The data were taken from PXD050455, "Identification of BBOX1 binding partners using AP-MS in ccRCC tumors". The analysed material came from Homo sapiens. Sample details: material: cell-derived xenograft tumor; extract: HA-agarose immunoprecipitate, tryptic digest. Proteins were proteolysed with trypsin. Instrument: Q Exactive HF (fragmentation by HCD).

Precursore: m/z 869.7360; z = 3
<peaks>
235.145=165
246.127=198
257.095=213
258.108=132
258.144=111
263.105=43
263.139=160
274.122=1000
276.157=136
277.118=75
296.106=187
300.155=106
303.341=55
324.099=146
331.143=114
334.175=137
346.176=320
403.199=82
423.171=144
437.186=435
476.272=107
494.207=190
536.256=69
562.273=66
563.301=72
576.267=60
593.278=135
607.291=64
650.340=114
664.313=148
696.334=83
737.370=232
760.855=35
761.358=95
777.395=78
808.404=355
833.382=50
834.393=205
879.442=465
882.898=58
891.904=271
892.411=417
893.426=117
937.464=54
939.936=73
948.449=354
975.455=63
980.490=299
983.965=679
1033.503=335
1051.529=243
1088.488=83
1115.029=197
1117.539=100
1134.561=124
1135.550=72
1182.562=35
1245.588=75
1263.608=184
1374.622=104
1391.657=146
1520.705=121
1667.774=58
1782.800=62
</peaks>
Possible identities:
1. (cam)-LC(cam)YVALDFEQEMATAASSSSLEK (confidence 0.60)
2. something else (confidence 0.40)
Measured neutral mass: 2606.186 Da
Peaks accounted for: [(879.442, "y9"), (808.404, "y8"), (980.490, "y10"), (1051.529, "y11"), (737.370, "y7"), (494.207, "b3"), (664.313, "b5"), (423.171, "internal C(cam)YV"), (334.175, "internal YVA"), (276.157, "y2"), (593.278, "b4"), (331.143, "b2"), (650.340, "y6"), (258.144, "y2-H2O"), (476.272, "y4"), (300.155, "internal ALD"), (777.395, "b6"), (563.301, "y5"), (1182.562, "y12")]